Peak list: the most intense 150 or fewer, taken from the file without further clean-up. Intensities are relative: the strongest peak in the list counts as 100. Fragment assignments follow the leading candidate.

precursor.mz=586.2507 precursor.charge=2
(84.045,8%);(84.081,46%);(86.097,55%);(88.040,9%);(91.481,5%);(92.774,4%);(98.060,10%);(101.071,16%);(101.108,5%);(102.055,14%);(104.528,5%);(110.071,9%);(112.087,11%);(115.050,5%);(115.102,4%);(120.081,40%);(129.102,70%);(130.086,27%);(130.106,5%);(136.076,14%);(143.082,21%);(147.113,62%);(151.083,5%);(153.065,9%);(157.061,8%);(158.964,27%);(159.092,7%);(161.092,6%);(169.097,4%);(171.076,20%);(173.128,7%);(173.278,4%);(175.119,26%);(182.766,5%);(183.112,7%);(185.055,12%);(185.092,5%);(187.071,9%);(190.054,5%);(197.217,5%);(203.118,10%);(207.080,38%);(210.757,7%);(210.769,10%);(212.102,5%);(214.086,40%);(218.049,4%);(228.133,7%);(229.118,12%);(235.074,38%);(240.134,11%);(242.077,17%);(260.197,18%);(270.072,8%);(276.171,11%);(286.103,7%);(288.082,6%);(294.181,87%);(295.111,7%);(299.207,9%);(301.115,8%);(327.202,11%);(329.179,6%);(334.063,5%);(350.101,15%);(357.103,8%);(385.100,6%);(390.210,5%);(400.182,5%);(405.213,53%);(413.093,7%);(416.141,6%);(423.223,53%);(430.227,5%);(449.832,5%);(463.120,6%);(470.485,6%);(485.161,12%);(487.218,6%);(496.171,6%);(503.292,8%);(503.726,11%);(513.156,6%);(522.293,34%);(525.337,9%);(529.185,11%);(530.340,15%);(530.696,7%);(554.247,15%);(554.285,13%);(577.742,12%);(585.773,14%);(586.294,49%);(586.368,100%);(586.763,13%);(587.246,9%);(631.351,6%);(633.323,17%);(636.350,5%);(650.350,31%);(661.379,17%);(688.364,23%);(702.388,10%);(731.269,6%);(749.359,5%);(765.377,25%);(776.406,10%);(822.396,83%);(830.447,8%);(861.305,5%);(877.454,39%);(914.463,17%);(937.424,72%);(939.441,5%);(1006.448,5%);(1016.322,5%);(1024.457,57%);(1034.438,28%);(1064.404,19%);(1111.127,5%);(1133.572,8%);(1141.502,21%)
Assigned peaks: 84.045: Imm-E-H2O, 84.081: Imm-K-NH3, 88.040: Imm-D, 101.071: Imm-Q, 101.108: Imm-K, 102.055: Imm-E, 120.081: Imm-F, 129.102: y1-H2O, 130.086: y1-NH3, 130.106: y1-H2O 13C, 147.113: y1, 171.076: b2-CH4SO, 207.080: a2, 228.133: int. QV, 229.118: int. VE, 235.074: b2, 276.171: y2-H2O, 286.103: b3-CH4SO, 288.082: int. DGD, 294.181: y2, 301.115: int. GDQ, 350.101: b3, 400.182: int. GDQV, 405.213: y3-H2O, 416.141: int. DGDQ, 423.223: y3, 503.726: y9-H2O 2+, 522.293: y4, 554.247: parent-CH4SO 2+, 577.742: parent-NH3 2+, 633.323: y5-NH3, 650.350: y5, 731.269: b7-H2O, 765.377: y6, 822.396: y7, 937.424: y8, 1006.448: y9-H2O, 1024.457: y9
ID: M[Oxidation]SDGDQVEFK, 0.99
Monoisotopic mass: 1170.4863 Da; Precursor error: +0.5 ppm; Explained intensity: 50%; Bonds covered: 9 of 9; Specificity: one end was not made by the enzyme

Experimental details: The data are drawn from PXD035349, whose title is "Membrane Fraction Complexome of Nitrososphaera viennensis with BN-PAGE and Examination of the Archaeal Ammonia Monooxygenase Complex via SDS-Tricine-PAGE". The sample was obtained from Nitrososphaera viennensis EN76. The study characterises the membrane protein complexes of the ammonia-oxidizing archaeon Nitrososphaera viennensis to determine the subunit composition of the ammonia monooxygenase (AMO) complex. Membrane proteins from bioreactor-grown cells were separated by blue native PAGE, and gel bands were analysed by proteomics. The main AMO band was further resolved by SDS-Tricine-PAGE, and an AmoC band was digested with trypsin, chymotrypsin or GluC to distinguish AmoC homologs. The peptides result from digestion with trypsin. The mass spectrometer used for acquisition was Q Exactive HF. Processing: isotope clusters collapsed and converted to charge 1; other peaks left as measured.